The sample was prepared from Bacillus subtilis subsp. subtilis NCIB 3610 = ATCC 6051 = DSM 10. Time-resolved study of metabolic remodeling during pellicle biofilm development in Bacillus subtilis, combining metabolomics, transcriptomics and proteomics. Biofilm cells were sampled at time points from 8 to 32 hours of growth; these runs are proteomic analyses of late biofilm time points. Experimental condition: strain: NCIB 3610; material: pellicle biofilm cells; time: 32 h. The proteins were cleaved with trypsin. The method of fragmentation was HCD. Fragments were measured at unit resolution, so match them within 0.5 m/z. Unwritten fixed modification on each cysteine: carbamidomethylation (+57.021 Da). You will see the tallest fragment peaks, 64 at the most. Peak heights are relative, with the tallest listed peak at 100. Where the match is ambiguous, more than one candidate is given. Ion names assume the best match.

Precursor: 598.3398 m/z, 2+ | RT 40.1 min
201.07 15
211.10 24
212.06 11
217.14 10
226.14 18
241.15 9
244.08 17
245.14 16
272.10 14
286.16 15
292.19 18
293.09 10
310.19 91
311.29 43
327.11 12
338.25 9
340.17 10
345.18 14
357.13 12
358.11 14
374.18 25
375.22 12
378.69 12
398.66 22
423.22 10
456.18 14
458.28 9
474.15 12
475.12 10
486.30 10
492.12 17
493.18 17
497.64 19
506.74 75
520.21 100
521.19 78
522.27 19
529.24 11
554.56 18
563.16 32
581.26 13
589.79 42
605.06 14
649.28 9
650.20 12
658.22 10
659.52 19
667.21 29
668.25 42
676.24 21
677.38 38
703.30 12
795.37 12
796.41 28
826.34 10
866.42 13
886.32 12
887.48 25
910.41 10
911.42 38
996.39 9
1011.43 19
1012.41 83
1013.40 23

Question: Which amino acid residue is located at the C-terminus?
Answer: K = lysine.

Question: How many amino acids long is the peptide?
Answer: Number of residues: 10.

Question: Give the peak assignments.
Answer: 310.19 -> y2, 423.22 -> y3, 520.21 -> y4, 667.21 -> y5, 795.37 -> y6, 910.41 -> y7, 1011.43 -> y8, 506.74 -> y8^2, 563.16 -> y9^2, 286.16 -> b3, 529.24 -> b5, 676.24 -> b6, 886.32 -> b8, 658.22 -> b6-H2O

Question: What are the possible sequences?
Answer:
  ALTDKFPLYK, 99%

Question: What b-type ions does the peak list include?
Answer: b3, b5, b6 and b8.